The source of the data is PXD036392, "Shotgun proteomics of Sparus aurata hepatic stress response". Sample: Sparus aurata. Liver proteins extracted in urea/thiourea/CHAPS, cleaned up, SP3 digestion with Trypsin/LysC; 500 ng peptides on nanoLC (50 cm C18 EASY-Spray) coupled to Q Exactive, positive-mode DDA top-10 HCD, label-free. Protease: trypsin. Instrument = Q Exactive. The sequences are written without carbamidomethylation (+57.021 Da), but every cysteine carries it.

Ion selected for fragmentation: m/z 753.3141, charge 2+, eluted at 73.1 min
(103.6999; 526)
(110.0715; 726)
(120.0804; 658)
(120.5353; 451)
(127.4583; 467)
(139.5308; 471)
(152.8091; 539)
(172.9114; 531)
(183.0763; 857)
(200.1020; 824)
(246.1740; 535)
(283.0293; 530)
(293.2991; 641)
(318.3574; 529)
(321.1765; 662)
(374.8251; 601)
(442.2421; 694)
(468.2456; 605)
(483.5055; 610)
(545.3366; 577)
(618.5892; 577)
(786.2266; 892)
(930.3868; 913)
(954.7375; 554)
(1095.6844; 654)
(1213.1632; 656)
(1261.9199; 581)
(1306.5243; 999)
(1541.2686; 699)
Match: AQNDFSDEMFSSK [90%]
Modifications: none; Theoretical neutral mass: 1504.6140 Da; Precursor error: -0.2 ppm; Intensity explained: 30%; Residues whose order the peaks leave open: A1-Q2, N3-F5, S6-M9, S11-K13
Assigned peaks: imm F (120.0804), b2-NH3 (183.0763), b2 (200.1020), y3 (321.1765), y4 (468.2456), y8 (930.3868), y11 (1306.5243)